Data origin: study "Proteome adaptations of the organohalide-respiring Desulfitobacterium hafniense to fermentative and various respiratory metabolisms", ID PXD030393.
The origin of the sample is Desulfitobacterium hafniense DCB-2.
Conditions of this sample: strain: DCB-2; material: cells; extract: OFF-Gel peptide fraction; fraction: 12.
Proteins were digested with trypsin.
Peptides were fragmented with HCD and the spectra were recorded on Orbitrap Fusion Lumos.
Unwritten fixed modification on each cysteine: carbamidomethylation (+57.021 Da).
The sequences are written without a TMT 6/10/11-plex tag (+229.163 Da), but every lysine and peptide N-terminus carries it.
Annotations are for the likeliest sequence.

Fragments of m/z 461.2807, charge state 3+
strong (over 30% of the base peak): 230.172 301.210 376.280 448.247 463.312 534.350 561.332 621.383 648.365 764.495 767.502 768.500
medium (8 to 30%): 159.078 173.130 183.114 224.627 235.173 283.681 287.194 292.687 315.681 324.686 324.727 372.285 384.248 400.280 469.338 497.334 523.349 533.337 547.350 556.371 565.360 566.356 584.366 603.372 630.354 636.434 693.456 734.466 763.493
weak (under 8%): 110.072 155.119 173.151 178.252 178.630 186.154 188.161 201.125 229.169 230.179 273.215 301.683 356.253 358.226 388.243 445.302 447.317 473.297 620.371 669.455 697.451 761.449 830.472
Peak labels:
- 463.312: y2
- 448.247: b2
- 230.172: tag ion
- 376.280: y1
- 621.383: y4
- 534.350: y3
- 648.365: b4
- 301.210: b1
- 561.332: b3
- 584.366: b4-CH4SO
- 630.354: b4-H2O
- 384.248: b2-CH4SO
- 533.337: a3
- 497.334: b3-CH4SO
- 734.466: y5
- 173.130: int(LS-CO)
- 183.114: int(LS-H2O)
- 603.372: y4-H2O
- 159.078: int(SA)
- 620.371: a4
- 273.215: a1
- 201.125: int(LS)
- 830.472: b6-H2O
- 761.449: b5
- 697.451: b5-CH4SO
- 445.302: y2-H2O
Best match: AM[+15.9949]LSLSASK [0.99]
Monoisotopic mass: 1380.8052 Da | Protein: Rubrerythrin (Dhaf_2235, B8FSQ7) | Residues: 73-81 | Species: Desulfitobacterium hafniense | Neutral mass: 1380.820 Da | Residues the ladder does not order: none